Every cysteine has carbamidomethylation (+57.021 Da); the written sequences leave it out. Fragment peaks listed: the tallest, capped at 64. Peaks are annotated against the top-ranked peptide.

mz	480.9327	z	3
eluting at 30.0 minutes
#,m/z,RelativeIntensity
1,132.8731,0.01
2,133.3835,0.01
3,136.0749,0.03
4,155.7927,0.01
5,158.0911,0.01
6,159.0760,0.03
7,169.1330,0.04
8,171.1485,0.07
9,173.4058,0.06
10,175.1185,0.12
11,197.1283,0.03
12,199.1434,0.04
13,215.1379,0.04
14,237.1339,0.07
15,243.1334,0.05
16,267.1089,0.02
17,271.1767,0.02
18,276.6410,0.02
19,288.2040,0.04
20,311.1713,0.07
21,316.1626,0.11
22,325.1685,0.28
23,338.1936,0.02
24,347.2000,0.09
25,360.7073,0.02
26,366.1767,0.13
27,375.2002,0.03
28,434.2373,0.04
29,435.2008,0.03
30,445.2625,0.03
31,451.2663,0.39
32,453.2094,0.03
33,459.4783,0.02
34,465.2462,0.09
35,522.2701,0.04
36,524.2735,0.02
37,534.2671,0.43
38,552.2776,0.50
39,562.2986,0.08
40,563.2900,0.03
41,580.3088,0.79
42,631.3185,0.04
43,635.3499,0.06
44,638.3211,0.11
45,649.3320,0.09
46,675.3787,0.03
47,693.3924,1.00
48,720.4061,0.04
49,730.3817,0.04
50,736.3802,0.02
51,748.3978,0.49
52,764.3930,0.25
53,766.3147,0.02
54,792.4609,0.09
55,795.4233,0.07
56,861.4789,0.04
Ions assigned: 136.0749 = Y immonium | 158.0911 = y1-NH3 | 169.1330 = int PV-CO | 175.1185 = y1 | 197.1283 = int PV | 215.1379 = int IE-CO | 237.1339 = b2 | 243.1334 = int IE | 267.1089 = int HE | 271.1767 = y2-NH3 | 276.6410 = b5^2 | 288.2040 = y2 | 316.1626 = b6-H2O^2 | 325.1685 = b6^2 | 338.1936 = y5-H2O^2 | 347.2000 = y5^2 | 366.1767 = b3 | 434.2373 = y3-NH3 | 445.2625 = y7^2 | 451.2663 = y3 | 453.2094 = int HEVS | 465.2462 = b4 | 534.2671 = b5-H2O | 552.2776 = b5 | 562.2986 = y4-H2O | 580.3088 = y4 | 631.3185 = b6-H2O | 649.3320 = b6 | 675.3787 = y5-H2O | 693.3924 = y5 | 720.4061 = a7 | 730.3817 = b7-H2O | 748.3978 = b7 | 792.4609 = y6 | 861.4789 = b8
Plausible peptides:
1. VHEVSPVIEYLR, probability 99%
Mods: none | Elemental formula: C66H105N17O19 | Theoretical neutral mass: 1439.7773 Da | Error: -0.7 ppm | Matched intensity: 84% | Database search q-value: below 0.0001 | Observed mass: 1439.776 Da
Looks chimeric with: VVELFEAR (2+), giving 199.1434 = b2 | 375.2002 = y3 | 522.2701 = y4 | 635.3499 = y5 | 764.3930 = y6

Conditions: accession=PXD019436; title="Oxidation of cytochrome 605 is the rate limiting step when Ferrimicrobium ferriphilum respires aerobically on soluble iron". The sample derives from Ferrimicrobium acidiphilum DSM 19497. Cells lysed in 1% SDS with sonication, reduced with TCEP, alkylated with iodoacetamide, chloroform-methanol precipitated, trypsin digested, SepPak cleaned, basic reverse phase fractionated into 12 fractions; nano C18 LC on Orbitrap Fusion, DDA HCD. Sample details: strain: DSM 19497; material: cells. The proteins underwent trypsin digestion. Instrument used: Orbitrap Fusion. Fragmentation used: HCD.